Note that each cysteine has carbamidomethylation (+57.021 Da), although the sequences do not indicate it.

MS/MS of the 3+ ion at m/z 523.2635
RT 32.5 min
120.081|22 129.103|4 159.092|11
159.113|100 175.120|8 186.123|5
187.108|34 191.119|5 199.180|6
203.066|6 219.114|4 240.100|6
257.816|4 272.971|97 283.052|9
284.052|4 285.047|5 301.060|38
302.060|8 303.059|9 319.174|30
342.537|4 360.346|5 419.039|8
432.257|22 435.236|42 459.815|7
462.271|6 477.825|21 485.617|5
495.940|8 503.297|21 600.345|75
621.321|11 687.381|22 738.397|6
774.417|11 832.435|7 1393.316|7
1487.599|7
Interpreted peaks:
- 175.12: y1
- 319.17: y3
- 432.26: y4
- 503.30: y5
- 600.35: y6
- 687.38: y7
- 774.42: y8
- 187.11: b2
- 159.11: a2
- 191.12: int. FA-28
- 219.11: int. FA
- 120.08: Imm-F
Call: SVFANSSTSSPALGSR
Chance of being right: 99%
Molecular formula: C65H106N20O25; Calculated mass: 1566.7638 Da; Error: +3.1 ppm; Matched intensity: 50%; Bond coverage: 8 of 15; Protein match: ATPase PAAT (PAAT, Q9H8K7); Taxon: Homo sapiens

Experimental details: Sample organism: Homo sapiens. The digesting enzyme was trypsin. Fragmentation = HCD.